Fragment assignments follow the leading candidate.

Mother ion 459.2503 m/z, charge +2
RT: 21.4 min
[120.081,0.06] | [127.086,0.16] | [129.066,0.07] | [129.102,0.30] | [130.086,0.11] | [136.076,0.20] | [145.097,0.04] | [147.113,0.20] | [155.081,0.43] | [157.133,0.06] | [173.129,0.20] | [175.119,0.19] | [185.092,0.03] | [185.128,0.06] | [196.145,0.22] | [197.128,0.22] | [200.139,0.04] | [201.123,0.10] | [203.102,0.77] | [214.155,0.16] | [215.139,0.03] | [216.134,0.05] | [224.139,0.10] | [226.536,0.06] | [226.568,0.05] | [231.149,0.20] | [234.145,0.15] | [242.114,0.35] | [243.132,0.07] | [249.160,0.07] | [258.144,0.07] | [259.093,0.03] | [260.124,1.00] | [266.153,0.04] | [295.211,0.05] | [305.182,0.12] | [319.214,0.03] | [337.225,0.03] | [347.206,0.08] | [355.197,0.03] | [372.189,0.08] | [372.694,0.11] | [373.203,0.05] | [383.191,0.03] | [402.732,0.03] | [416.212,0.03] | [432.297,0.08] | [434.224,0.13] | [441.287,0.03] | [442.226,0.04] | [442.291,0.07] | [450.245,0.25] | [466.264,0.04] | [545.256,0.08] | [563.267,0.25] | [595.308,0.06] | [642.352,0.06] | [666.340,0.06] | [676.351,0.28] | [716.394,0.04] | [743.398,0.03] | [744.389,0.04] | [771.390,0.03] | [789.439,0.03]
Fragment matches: 147.113 [y1 +K] | 234.145 [y2 +S] | 305.182 [y3 +A] | 434.224 [y4 +E] | 563.267 [y5 +E] | 676.351 [y6 +I] | 789.439 [y7 +I] | 771.390 [b7] | 129.102 [y1-H2O] | 130.086 [y1-NH3] | 216.134 [y2-H2O] | 416.212 [y4-H2O] | 545.256 [y5-H2O] | 224.139 [b2-H2O] | 337.225 [b3-H2O] | 466.264 [b4-H2O] | 595.308 [b5-H2O] | 666.340 [b6-H2O] | 214.155 [a2] | 743.398 [a7] | 450.245 [parent-H2O(2+)]
First choice: QIIEEASK (0.99)
Modified residues: none; Calculated monoisotopic mass: 916.4866 Da; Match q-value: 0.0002; Source protein: glutamate formimidoyltransferase (Ferpe_1011, H9UC77); Residues: 21-28; Residues the ladder does not order: none

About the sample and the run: Species: Fervidobacterium pennivorans DSM 9078. Experimental condition: strain: DSM 9078; genome: CP003260. enzyme=trypsin. The instrument used was Orbitrap Exploris 480.